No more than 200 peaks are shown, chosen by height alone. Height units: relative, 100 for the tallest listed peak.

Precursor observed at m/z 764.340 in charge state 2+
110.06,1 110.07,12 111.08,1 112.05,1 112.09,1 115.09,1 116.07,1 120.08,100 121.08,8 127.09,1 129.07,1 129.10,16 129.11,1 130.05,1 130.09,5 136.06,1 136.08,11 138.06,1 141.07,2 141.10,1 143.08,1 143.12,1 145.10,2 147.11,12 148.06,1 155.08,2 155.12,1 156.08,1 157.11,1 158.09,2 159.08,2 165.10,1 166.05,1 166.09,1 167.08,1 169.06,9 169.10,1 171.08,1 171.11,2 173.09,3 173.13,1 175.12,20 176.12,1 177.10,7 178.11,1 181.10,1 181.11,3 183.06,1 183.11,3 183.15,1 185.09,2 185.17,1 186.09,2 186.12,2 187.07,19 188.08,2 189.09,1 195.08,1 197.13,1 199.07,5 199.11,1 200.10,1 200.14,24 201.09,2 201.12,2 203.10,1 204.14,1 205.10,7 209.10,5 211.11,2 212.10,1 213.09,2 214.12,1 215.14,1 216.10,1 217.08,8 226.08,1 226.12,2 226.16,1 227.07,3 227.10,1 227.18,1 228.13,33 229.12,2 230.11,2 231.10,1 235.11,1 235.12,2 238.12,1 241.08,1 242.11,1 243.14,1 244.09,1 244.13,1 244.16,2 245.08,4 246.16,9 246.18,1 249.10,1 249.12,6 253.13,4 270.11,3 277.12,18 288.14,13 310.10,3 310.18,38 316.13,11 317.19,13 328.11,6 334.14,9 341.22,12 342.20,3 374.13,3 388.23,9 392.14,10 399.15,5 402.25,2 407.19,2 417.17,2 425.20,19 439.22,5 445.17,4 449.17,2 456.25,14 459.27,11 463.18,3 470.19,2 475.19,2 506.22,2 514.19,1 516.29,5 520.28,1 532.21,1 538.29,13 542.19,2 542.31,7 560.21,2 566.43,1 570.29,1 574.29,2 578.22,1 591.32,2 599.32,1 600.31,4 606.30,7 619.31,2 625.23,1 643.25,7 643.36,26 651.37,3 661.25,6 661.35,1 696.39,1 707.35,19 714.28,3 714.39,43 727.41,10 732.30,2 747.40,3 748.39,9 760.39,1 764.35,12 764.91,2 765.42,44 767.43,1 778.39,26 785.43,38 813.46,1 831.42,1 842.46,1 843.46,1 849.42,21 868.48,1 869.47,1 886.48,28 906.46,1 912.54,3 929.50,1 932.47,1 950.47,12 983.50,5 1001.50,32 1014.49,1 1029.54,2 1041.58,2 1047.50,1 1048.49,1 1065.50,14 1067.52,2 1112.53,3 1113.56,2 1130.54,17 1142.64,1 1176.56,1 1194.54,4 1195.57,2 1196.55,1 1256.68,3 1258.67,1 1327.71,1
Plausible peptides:
1. EGFEDTAATM[Oxidation]AAAAR [99%]
Mods: oxidation on M10
Molecular formula: C62H98N18O25S
Bond coverage: 13 of 14
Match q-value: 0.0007
Taxon: Spodoptera frugiperda
Neutral mass: 1526.665 Da
Residues whose order the peaks leave open: E1-G2
Peaks accounted for: y1 at 175.12; y2 at 246.16; y3 at 317.19; y4 at 388.23; y5 at 459.27; y6 at 606.30; y7 at 707.35; y8 at 778.39; y9 at 849.42; y10 at 950.47; y11 at 1065.50; y12 at 1194.54; b2 at 187.07; b3 at 334.14; b4 at 463.18; y1-H2O at 157.11; y1-NH3 at 158.09; y6-CH4SO at 542.31; y8-CH4SO at 714.39; y9-CH4SO at 785.43; y9-H2O at 831.42; y10-CH4SO at 886.48; y11-CH4SO at 1001.50; y12-CH4SO at 1130.54; b2-H2O at 169.06; b3-H2O at 316.13; b4-H2O at 445.17; b6-H2O at 661.25; a2 at 159.08; int. AAA at 214.12; int. TAA-H2O at 226.12; int. TAA at 244.13; int. GFED at 449.17; imm(R-NH3) at 112.09; imm(F) at 120.08; imm(R) at 129.11; imm(F) isotope at 121.08; y1 isotope at 176.12; b2 isotope at 188.08

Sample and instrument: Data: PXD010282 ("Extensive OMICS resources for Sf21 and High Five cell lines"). Species listed for the study: Spodoptera frugiperda and Trichoplusia ni. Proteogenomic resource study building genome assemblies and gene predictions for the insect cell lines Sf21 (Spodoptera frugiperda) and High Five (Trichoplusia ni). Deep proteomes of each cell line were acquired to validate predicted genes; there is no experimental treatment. Conditions of this sample: strain: Sf21; material: cells; extract: tryptic peptides, high pH reversed-phase prefractionated; method: MaxQuant Andromeda peak list, HCD FTMS. Digest: trypsin. The peak lists were processed by MaxQuant, which moves fragments of known charge to their 1+ m/z.